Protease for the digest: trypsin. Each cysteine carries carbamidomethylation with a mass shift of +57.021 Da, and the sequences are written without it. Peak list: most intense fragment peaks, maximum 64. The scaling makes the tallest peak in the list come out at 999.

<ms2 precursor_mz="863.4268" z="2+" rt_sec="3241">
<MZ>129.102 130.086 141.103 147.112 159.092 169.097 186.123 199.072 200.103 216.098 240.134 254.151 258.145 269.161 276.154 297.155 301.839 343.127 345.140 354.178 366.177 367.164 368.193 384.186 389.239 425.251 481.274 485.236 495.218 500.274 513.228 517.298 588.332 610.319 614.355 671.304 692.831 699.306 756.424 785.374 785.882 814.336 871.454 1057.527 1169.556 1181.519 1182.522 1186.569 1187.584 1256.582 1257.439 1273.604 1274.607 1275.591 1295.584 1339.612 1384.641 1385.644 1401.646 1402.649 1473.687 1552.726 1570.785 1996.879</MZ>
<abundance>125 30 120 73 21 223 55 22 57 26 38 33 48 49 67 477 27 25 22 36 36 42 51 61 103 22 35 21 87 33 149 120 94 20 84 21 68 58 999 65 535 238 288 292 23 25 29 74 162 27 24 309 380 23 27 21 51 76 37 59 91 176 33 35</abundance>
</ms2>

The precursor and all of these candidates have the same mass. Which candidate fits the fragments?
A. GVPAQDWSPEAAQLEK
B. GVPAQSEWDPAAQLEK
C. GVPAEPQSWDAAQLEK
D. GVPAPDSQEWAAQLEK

B (GVPAQSEWDPAAQLEK).

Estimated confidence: very high
Annotation:
y1 +K 147.112
y2 +E 276.154
y3 +L 389.239
y4 +Q 517.298
y5 +A 588.332
y7 +PA 756.424
y8 +D 871.454
y9 +W 1057.527
y10 +E 1186.569
y11 +S 1273.604
y12 +Q 1401.646
y14 2+ +PA 785.374
b3 +GVP 254.151
y1-NH3 130.086
y2-H2O 258.145
y4-NH3 500.274
y10-NH3 1169.556
y11-NH3 1256.582
y12-NH3 1384.641
y12-NH3 2+ 692.831
y14-NH3 1552.726
a2 129.102
int(PA-CO) 141.103
int(PA) 169.097
int(AQ) 200.103
int(QS) 216.098
int(PAA) 240.134
int(PAQ) 297.155
int(QSE) 345.140
int(PAAQ) 368.193
int(PAQS) 384.186
int(PAAQL) 481.274
int(PAQSE) 513.228
int(PAAQLE) 610.319
int(PAQSEW) 699.306
Imm-W 159.092
y11 M+1 1274.607
y12-NH3 M+1 1385.644
y12 M+1 1402.649